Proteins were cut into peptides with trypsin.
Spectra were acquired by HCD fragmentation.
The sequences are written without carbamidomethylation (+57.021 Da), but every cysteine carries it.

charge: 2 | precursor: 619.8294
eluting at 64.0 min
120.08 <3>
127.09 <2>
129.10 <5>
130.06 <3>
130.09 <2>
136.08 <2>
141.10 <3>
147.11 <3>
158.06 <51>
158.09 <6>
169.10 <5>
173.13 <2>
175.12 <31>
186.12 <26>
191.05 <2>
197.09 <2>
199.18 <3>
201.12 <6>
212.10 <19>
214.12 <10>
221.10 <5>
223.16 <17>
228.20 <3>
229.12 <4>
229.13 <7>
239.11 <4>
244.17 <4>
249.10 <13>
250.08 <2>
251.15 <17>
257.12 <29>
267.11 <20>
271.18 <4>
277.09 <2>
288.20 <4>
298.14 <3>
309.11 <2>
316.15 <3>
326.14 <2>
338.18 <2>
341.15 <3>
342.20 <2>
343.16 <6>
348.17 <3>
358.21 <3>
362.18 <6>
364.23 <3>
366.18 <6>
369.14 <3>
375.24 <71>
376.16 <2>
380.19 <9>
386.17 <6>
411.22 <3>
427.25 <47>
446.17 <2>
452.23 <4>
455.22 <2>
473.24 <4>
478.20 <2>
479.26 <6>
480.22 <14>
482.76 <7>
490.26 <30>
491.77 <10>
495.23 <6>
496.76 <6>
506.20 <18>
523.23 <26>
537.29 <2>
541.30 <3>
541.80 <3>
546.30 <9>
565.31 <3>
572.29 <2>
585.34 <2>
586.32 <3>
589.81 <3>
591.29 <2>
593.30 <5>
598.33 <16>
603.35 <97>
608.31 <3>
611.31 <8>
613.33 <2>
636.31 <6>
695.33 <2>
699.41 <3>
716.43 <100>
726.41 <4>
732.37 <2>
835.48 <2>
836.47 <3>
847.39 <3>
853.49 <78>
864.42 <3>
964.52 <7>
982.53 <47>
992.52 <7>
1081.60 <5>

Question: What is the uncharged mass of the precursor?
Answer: 1237.644 Da, calculated as (m/z − 1.00728) × 2.

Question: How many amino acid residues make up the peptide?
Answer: 10 residues long.

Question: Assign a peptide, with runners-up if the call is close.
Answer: (carb)-NVEHIIDSLR 99%

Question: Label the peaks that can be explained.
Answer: 716.43 (y6) | 603.35 (y5) | 853.49 (y7) | 375.24 (y3) | 158.06 (b1) | 982.53 (y8) | 427.25 (y7^2) | 175.12 (y1) | 490.26 (y4) | 257.12 (b2) | 523.23 (b4) | 267.11 (int EH) | 506.20 (b4-17) | 251.15 (int HI) | 223.16 (int HI-28) | 249.10 (int EH-18) | 491.77 (y8^2) | 380.19 (int EHI) | 611.31 (prec-17^2) | 482.76 (y8-18^2) | 964.52 (y8-18) | 229.13 (a2) | 479.26 (int VEHI) | 366.18 (int VEH) | 636.31 (b5) | 201.12 (int SL) | 386.17 (b3) | 362.18 (int EHI-18) | 158.09 (y1-17) | 495.23 (a4) | 1081.60 (y9) | 239.11 (b2-18) | 288.20 (y2) | 473.24 (y4-17) | 229.12 (int VE) | 271.18 (y2-17) | 586.32 (y5-17) | 358.21 (y3-17) | 348.17 (int VEH-18) | 541.80 (y9^2 iso1) | 836.47 (y7-17) | 864.42 (b7) | 541.30 (y9^2) | 364.23 (int HII) | 699.41 (y6-17) | 847.39 (b7-17) | 130.06 (a1) | 298.14 (int IDS-18) | 316.15 (int IDS) | 369.14 (b3-17) | 608.31 (a5) | 173.13 (int SL-28) | 585.34 (y5-18) | 835.48 (y7-18) | 342.20 (int IID) | 732.37 (b6-17)

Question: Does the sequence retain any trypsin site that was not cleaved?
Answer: Missed cleavages: none.

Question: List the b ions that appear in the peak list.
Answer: b1, b2, b3, b4, b5 and b7.

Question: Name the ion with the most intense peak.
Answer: What appears at m/z 716.43 is y6, namely the last 6 residues (IIDSLR), charge 1+.